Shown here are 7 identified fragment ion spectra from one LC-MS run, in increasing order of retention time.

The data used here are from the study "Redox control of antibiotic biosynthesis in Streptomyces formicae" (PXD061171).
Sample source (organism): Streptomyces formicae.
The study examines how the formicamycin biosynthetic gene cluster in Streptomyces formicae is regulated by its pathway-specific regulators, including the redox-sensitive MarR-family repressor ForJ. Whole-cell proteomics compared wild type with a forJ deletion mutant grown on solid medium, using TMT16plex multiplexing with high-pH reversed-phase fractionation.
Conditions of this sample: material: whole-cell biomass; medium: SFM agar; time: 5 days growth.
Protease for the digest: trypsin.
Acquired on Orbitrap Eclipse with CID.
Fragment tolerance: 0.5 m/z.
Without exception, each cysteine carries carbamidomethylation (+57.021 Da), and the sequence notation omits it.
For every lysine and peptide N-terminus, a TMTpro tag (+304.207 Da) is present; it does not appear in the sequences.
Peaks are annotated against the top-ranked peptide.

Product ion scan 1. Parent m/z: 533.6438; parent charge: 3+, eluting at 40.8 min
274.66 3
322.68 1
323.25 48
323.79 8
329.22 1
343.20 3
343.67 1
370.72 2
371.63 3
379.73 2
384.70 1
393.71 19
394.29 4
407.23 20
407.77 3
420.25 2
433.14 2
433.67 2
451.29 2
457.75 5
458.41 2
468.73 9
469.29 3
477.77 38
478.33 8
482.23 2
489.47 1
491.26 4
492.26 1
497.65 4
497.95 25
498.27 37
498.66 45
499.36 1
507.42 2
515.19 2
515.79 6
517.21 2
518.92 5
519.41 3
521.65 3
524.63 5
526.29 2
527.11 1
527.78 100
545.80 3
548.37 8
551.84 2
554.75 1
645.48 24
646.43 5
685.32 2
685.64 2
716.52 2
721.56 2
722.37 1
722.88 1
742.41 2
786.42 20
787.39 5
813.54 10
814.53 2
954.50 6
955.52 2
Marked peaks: 323.25: y3++; 343.20: b4++; 393.71: b5++; 407.23: y5++; 451.29: y1; 457.75: y6++; 468.73: b7-H2O++; 477.77: b7++; 491.26: b2; 492.26: b2 isotope; 527.78: p-H2O+++; 548.37: y2; 645.48: y3; 646.43: y3 isotope; 685.32: b4; 716.52: y4; 786.42: b5; 787.39: b5 isotope; 813.54: y5; 814.53: y5 isotope; 954.50: b7; 955.52: b7 isotope
Assignment: GEGHTPAPPK
Certainty: 0.99
Lower-ranked matches: none
Precursor neutral mass: 1597.910 Da
Residues the ladder does not order: G1-E2, G3-H4

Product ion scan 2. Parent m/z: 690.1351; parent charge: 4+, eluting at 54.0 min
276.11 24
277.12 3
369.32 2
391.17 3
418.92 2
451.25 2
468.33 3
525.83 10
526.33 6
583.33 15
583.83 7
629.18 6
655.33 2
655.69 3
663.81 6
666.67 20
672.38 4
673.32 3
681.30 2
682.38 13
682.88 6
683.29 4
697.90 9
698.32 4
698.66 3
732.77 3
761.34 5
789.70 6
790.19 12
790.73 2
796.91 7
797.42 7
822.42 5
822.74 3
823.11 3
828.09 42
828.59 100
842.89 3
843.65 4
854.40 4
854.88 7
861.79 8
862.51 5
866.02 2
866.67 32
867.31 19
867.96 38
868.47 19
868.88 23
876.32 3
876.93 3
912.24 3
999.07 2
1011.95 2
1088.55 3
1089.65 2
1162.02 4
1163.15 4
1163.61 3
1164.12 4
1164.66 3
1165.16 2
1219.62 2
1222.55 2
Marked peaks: 276.11: y2; 391.17: y3; 525.83: b4++ or y12-H2O+++; 583.33: b5++; 666.67: b10+++; 682.38: y10++; 697.90: b7++; 761.34: y7; 790.19: b14+++; 796.91: y12++; 828.59: b15+++; 854.40: y13++; 861.79: b16+++; 999.07: b10++
Assignment: KVVDDNDGKLPTGDDTR
Certainty: 0.99
Lower-ranked matches: none
Precursor neutral mass: 2756.511 Da
Residues the ladder does not order: K1-D4, N6-D7, G8-L10, P11-D14

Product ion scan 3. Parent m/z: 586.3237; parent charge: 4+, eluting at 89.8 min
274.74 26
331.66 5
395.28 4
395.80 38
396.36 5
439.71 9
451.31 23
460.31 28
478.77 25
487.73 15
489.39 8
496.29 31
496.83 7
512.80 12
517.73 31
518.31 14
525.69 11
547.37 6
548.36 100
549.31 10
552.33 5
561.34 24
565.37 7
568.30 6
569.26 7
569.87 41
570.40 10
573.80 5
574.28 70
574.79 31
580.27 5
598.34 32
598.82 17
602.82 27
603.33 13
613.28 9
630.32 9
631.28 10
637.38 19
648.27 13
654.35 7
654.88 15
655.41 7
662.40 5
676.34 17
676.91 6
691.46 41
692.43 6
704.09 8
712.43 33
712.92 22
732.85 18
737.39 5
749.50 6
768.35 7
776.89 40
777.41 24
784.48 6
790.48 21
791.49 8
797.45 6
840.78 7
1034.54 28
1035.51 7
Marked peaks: 274.74: y2++; 395.80: b5++; 439.71: y5++; 451.31: y1; 489.39: b2; 496.29: y6++; 517.73: b7++; 548.36: y2; 549.31: y2 isotope; 565.37: b8-H2O++; 569.87: y7++; 574.28: b8++; 598.34: y8++; 602.82: b9++; 654.88: y9++; 662.40: y3; 676.34: b10++; 691.46: b4; 692.43: b4 isotope; 712.43: y10++; 732.85: b11++; 749.50: y4; 776.89: y11++; 790.48: b5; 791.49: b5 isotope; 797.45: b12++; 1034.54: b7; 1035.51: b7 isotope
Assignment: LASDVEDLGFIESNPK
Certainty: 0.99
Lower-ranked matches: none
Precursor neutral mass: 2341.266 Da
Residues the ladder does not order: L1-A2, S3-D4

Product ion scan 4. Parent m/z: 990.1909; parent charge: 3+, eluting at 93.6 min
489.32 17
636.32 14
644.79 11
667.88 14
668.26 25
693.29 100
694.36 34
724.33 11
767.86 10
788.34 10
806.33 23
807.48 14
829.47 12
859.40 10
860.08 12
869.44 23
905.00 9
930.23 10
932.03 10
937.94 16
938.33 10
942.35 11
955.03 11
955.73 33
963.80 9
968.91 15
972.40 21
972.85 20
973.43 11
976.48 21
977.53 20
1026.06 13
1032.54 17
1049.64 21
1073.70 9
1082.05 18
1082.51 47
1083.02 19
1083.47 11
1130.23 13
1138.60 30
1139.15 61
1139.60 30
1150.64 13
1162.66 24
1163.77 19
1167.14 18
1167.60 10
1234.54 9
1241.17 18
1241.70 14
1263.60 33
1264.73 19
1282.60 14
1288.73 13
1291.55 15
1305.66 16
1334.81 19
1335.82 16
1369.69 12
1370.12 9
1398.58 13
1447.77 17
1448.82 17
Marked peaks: 489.32: y5 or b2; 636.32: y6; 693.29: y7; 694.36: y7 isotope; 788.34: y8-H2O; 806.33: y8; 807.48: y8 isotope; 976.48: y10; 1049.64: b8; 1082.51: b21++; 1138.60: b22++; 1150.64: b9; 1162.66: y12; 1163.77: y12 isotope; 1167.14: b23++; 1263.60: b10; 1264.73: b10 isotope; 1334.81: b11; 1335.82: b11 isotope; 1447.77: b12; 1448.82: b12 isotope
Assignment: ALTSGDTVTLALSGSGAGEGLIGFEGAGR
Certainty: 0.90
Lower-ranked matches: none
Precursor neutral mass: 2967.551 Da
Residues the ladder does not order: A1-V8, S13-A17, G18-E19, G20-L21, F24-R29

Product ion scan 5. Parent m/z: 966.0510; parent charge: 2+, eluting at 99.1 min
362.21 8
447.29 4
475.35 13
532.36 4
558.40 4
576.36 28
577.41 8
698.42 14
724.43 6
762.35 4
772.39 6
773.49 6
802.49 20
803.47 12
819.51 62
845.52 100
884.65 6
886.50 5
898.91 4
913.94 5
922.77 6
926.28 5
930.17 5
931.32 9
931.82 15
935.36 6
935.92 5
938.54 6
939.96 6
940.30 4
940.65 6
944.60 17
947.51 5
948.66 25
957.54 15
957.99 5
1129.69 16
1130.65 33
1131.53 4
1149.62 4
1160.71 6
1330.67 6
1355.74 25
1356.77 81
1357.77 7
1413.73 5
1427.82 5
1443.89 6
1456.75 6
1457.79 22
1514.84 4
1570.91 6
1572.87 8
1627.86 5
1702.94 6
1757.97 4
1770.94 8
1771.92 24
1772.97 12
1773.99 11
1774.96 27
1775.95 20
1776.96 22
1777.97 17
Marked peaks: 362.21: b1; 447.29: a2; 475.35: b2; 558.40: b3-H2O; 576.36: b3; 577.41: b3 isotope; 698.42: y6-NH3; 772.39: y7; 802.49: b5; 803.47: b5 isotope; 1129.69: y10; 1355.74: y12; 1456.75: y13
Assignment: GLTPEPFLGLIEANR
Certainty: 0.90
Lower-ranked matches: none
Precursor neutral mass: 1930.087 Da
Residues the ladder does not order: P4-E5, P6-L8, G9-R15

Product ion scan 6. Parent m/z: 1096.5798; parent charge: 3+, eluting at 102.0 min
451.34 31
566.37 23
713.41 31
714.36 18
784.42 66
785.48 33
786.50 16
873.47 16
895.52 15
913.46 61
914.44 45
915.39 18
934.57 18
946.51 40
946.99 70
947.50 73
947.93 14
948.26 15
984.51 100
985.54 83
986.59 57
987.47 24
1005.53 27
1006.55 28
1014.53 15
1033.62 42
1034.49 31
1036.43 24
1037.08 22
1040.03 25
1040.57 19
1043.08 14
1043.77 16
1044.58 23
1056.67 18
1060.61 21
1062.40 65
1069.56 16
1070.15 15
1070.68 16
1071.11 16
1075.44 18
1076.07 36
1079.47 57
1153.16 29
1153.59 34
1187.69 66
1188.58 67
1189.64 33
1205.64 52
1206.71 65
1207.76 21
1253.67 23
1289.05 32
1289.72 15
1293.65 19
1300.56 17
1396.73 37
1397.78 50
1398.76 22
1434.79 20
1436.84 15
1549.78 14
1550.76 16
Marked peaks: 451.34: y1; 566.37: y2; 713.41: y3; 714.36: y3 isotope; 784.42: y4; 785.48: y4 isotope; 895.52: y5-H2O; 913.46: y5; 914.44: y5 isotope; 934.57: b6; 946.99: b16++; 984.51: y6; 1005.53: b7; 1040.03: b18++; 1187.69: b9-H2O; 1188.58: b21++ or b9-NH3; 1205.64: b9; 1396.73: y10; 1434.79: b12; 1549.78: b13; 1550.76: b13 isotope
Assignment: EQIASTASISAADTQIGELIAEAM(ox)DK
Certainty: 0.90
Lower-ranked matches: none
Precursor neutral mass: 3286.718 Da
Residues the ladder does not order: E1-T6, S8-I9, S10-A12, T14-I16, G17-E18

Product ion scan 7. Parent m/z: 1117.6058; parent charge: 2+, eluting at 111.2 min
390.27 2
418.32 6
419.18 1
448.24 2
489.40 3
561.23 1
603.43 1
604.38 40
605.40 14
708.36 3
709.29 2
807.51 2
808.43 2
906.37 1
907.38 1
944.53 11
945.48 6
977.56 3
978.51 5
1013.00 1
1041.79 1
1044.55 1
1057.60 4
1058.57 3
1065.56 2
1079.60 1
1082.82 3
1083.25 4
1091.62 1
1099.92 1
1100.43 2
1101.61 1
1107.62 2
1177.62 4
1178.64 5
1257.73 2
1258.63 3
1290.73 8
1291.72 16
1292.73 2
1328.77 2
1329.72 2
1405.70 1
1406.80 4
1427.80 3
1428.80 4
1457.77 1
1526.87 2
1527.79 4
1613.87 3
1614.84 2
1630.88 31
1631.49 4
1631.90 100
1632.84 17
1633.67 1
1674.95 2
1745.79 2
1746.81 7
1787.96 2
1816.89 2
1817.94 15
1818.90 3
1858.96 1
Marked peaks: 390.27: a1; 418.32: b1; 419.18: b1 isotope; 448.24: y4; 489.40: b2; 604.38: b3; 605.40: b3 isotope; 708.36: y6; 709.29: y6 isotope; 807.51: y7; 944.53: b6; 945.48: b6 isotope; 977.56: y9; 1057.60: b7; 1058.57: b7 isotope; 1177.62: y11; 1257.73: b9; 1290.73: y12; 1328.77: b10; 1329.72: b10 isotope; 1427.80: b11; 1526.87: b12; 1613.87: y15-NH3; 1614.84: y15-NH3 isotope; 1630.88: y15; 1816.89: y17
Assignment: IADPQDIAEAVVFLASDR
Certainty: 0.99
Lower-ranked matches: none
Precursor neutral mass: 2233.197 Da
Residues the ladder does not order: P4-D6, A8-E9, F13-L14, A15-R18